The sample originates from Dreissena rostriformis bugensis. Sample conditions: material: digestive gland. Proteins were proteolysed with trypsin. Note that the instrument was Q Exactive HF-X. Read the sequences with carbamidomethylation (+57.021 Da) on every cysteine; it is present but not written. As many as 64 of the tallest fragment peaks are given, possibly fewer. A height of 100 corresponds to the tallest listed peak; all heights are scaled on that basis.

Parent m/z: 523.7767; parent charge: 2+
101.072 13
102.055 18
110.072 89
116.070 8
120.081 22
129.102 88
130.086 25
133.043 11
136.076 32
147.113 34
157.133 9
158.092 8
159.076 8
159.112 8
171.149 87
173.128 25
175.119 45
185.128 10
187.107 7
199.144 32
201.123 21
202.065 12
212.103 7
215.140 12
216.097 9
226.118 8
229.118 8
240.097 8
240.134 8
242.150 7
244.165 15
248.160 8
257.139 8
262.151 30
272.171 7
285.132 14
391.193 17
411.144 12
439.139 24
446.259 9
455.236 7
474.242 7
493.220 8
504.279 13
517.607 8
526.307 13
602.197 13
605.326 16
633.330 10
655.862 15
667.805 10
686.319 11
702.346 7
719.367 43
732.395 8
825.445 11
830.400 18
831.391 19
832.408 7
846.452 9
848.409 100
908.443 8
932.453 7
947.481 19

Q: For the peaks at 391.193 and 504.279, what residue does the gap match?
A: Observed difference: 113.086. Matching residue: leucine or isoleucine (L/I). Residue mass: 113.084.

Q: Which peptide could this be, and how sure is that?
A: VVENTLESR
Assignment confidence: 99%
Other candidates: none found

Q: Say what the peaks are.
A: 175.119 (y1) | 262.151 (y2) | 391.193 (y3) | 504.279 (y4) | 605.326 (y5) | 719.367 (y6) | 848.409 (y7) | 947.481 (y8) | 474.242 (y8^2) | 199.144 (b2) | 158.092 (y1-NH3) | 702.346 (y6-NH3) | 830.400 (y7-H2O) | 831.391 (y7-NH3) | 171.149 (a2) | 102.055 (E immonium)

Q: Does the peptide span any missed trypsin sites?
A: No site was missed.

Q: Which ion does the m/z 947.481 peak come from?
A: At m/z 947.481 the ion is y8, which denotes the last 8 residues (VENTLESR), charge 1+.

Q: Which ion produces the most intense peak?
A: m/z 848.409 is labelled y7, which refers to the last 7 residues (ENTLESR), charge 1+.